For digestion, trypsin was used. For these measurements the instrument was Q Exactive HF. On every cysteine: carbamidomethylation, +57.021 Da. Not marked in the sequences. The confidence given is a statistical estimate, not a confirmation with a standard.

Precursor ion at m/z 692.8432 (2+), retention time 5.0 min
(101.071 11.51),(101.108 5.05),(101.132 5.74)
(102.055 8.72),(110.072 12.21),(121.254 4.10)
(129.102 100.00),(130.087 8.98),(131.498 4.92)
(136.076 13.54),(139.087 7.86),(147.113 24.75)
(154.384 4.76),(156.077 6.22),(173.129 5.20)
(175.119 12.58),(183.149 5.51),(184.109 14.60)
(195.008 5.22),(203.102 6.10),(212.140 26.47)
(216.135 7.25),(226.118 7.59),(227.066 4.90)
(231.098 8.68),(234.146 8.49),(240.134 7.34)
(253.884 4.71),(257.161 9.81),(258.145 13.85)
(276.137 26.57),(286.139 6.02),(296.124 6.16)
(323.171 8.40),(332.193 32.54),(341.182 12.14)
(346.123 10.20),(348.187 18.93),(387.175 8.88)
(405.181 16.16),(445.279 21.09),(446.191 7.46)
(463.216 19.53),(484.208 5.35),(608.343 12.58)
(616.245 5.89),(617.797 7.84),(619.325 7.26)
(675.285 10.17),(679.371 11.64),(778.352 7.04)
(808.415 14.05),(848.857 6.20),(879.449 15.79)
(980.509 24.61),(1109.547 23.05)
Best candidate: M[Oxidation]KETAEAYLGQK (confidence 99%)
Theoretical neutral mass: 1383.6704 Da | Explained intensity: 63% | Bonds covered: 10 of 11 | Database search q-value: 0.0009 | Source protein: Endoplasmic reticulum chaperone BIP (GRP78, B7U616) | Location: 151-162 | Protein's organism: Ctenopharyngodon idella
Explained peaks:
imm. Q: 101.071
imm. K: 101.108
imm. E: 102.055
y1-H2O: 129.102
y1-NH3: 130.087
imm. Y: 136.076
y1: 147.113
b2-CH4SO: 212.140
y2-H2O: 257.161
y2-NH3: 258.145
b2: 276.137
y3: 332.193
b3-CH4SO: 341.182
b3-H2O: 387.175
b3: 405.181
y4: 445.279
y5: 608.343
y11^2+: 619.325
y6: 679.371
y7: 808.415
y8: 879.449
y9: 980.509
y10: 1109.547